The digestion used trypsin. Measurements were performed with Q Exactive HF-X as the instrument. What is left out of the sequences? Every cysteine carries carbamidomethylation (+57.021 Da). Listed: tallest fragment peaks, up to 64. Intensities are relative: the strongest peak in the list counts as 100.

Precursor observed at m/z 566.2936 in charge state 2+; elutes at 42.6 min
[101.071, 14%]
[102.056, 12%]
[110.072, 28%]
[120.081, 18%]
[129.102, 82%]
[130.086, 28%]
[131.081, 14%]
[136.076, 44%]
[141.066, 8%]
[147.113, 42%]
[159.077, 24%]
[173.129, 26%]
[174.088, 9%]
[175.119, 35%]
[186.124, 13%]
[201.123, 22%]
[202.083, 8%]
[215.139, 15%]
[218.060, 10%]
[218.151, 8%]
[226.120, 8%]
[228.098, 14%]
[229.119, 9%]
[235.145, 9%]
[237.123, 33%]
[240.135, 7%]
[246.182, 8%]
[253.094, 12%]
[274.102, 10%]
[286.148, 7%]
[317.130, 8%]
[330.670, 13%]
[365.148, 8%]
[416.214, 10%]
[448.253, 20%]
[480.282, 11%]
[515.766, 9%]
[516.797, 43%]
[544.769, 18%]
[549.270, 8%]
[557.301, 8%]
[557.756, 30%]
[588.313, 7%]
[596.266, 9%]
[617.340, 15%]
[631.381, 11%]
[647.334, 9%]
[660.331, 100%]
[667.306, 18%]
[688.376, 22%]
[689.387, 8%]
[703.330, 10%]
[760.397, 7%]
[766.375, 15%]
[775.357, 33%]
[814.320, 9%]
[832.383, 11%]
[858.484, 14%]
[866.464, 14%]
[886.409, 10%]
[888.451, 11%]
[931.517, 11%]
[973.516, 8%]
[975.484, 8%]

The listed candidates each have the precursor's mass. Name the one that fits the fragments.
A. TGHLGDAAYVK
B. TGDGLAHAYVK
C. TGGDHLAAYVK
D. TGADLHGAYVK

B.

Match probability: 99%
Annotated peaks:
Imm-H 110.072
y1-H2O 129.102
y1-NH3 130.086
a2 131.081
Imm-Y 136.076
b2-H2O 141.066
y1 147.113
b2 159.077
y2 246.182
b3 274.102
y4 480.282
y10 2+ 515.766
y5 617.340
y6 688.376
y8 858.484
b9 886.409
y9 973.516